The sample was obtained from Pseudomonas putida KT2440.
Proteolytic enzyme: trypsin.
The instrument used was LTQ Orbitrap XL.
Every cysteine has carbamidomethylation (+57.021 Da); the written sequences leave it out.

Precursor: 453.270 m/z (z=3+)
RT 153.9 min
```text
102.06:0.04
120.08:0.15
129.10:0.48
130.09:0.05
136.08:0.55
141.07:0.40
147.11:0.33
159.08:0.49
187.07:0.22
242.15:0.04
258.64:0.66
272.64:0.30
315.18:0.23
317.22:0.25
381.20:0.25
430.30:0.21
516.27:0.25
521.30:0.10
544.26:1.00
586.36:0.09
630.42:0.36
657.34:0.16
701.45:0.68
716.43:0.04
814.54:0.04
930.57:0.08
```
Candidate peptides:
#1 RHSYIASLLGIK | secure
Molecular formula: C62H104N18O16
Calculated mass: 1356.7878 Da
Bond coverage: 7 of 11
Taxon: Pseudomonas putida
Neutral mass: 1356.788 Da
Order not fixed by the main ion series: R1-S3, S7-L8, G10-I11
Identified fragments:
* 129.10 = y1-H2O
* 130.09 = y1-NH3
* 136.08 = immonium Y
* 141.07 = internal AS-H2O
* 147.11 = y1
* 159.08 = internal AS
* 272.64 = b4^2+
* 317.22 = y3
* 381.20 = b3
* 430.30 = y4
* 516.27 = a4
* 521.30 = b9^2+
* 544.26 = b4
* 630.42 = y6
* 657.34 = b5
* 701.45 = y7
* 814.54 = y8